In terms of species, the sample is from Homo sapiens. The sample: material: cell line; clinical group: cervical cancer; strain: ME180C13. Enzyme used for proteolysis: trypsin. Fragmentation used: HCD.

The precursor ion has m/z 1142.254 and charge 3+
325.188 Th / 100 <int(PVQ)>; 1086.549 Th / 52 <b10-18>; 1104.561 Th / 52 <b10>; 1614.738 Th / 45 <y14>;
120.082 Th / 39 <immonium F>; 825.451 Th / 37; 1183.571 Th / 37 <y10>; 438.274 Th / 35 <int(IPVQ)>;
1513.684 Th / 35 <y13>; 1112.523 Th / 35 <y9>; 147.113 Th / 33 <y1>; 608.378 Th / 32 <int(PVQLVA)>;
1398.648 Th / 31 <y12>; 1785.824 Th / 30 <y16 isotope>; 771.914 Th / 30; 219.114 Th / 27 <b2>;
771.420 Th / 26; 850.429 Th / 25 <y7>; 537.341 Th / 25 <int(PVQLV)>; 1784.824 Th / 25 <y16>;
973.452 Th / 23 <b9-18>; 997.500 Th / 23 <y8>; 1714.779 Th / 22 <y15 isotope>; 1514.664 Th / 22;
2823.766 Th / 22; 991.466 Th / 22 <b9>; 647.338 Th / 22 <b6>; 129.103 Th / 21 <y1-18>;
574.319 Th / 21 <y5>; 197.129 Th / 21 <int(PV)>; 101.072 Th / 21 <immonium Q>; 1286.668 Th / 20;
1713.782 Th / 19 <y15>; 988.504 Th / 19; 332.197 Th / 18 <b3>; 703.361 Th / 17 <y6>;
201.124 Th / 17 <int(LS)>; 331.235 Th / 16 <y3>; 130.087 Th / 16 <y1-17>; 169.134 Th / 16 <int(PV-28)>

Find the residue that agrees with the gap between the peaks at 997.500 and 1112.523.
Measured gap 115.023 versus residue mass 115.027: a match to aspartate (D).

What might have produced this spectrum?
AFLSEVQDTIPVQLVAVTDSQADFFENEAIK 99%

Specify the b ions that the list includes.
b2, b3, b6, b9 and b10.